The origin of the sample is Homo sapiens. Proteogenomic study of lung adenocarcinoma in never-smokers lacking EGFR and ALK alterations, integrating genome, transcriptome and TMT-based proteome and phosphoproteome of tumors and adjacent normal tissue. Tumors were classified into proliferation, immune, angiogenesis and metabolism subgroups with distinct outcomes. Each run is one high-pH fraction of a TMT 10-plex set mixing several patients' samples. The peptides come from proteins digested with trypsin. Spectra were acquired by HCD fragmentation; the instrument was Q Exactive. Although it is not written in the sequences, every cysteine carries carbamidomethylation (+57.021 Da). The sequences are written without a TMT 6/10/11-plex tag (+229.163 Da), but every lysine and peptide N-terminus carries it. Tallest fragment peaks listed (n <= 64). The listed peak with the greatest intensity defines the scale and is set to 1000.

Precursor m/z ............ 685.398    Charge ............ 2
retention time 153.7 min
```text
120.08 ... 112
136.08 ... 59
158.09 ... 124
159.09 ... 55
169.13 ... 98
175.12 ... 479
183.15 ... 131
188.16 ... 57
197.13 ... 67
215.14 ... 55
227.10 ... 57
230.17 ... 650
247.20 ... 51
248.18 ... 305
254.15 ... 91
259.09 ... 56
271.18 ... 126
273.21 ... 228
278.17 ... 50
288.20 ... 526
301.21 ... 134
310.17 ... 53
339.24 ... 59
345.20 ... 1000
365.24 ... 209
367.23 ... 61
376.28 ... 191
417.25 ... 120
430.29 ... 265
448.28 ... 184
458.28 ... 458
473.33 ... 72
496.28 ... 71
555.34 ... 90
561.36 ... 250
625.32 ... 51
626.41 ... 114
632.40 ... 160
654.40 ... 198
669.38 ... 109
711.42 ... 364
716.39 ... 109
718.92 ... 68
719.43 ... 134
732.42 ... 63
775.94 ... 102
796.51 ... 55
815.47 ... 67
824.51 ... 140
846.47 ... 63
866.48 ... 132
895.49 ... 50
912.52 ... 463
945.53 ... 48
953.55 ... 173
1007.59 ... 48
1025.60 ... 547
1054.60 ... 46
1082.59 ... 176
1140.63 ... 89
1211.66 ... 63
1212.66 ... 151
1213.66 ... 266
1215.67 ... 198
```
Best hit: DLPVGLEELR
Probability correct: 99%
Close rivals: none in contention
Modifications: only the fixed ones; Molecular formula: C58[13C]4H105N14[15N]O19; Calculated monoisotopic mass: 1368.7816 Da; Bonds covered: 9 of 9
Peak assignments: {"b1": 345.20, "tag ion": 230.17, "y9": 1025.60, "y2": 288.20, "y1": 175.12, "y8": 912.52, "b2": 458.28, "b5": 711.42, "a2": 430.29, "b4": 654.40, "b8": 1082.59, "b7": 953.55, "b6": 824.51, "y2-17": 271.18, "y1-17": 158.09, "y3": 417.25, "a4": 626.41, "y6": 716.39, "PV-28 internal": 169.13, "PVG internal": 254.15, "b3": 555.34, "PVGLE internal": 496.28, "PV internal": 197.13, "y7": 815.47, "LPVG internal": 367.23, "EE internal": 259.09, "a6": 796.51, "PVGLEE internal": 625.32, "y8-17": 895.49, "y9-18": 1007.59, "a8": 1054.60}